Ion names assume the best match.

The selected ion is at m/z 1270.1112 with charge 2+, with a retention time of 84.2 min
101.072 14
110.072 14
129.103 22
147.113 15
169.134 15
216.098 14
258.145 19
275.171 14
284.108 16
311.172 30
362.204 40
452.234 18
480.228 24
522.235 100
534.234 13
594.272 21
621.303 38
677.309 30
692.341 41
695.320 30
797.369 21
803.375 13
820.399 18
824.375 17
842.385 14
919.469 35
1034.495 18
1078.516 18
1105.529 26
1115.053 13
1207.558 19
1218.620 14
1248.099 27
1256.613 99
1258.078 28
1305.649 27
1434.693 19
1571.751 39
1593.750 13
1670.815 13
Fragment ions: none
Top hit: unassigned
Precursor neutral mass: 2538.208 Da

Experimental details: The study's record names Escherichia coli and Homo sapiens. Proteins were proteolysed with trypsin. The fragmentation method was HCD.